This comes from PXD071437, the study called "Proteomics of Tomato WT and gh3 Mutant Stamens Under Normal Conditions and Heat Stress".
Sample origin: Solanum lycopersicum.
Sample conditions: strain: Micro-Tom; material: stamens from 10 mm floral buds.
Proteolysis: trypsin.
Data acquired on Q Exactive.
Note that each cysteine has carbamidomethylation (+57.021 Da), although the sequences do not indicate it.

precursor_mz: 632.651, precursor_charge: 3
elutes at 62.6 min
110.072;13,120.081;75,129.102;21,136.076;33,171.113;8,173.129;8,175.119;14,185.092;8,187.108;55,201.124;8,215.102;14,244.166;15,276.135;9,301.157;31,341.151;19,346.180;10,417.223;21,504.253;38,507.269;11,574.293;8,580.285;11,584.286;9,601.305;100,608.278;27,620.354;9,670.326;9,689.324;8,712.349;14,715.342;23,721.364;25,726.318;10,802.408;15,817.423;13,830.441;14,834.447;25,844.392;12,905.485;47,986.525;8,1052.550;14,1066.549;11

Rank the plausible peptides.
DVANAHILAFENPSANGR
Confidence: firm
Alternative assignments: none

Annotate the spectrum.
m/z 601.305: y6
m/z 120.081: F immonium
m/z 187.108: a2
m/z 905.485: b9
m/z 504.253: y5
m/z 301.157: y6++
m/z 608.278: b6
m/z 721.364: b7
m/z 834.447: b8
m/z 715.342: y7
m/z 417.223: y4
m/z 1052.550: b10
m/z 215.102: b2
m/z 175.119: y1
m/z 817.423: b8-NH3
m/z 110.072: H immonium
m/z 844.392: y8
m/z 580.285: a6
m/z 346.180: y3
m/z 171.113: VA internal
m/z 185.092: PS internal

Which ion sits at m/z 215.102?
The peak at m/z 215.102 comes from b2, that is, the first 2 residues (DV), charge 1+.

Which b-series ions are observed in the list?
b2, b6, b7, b8, b9 and b10.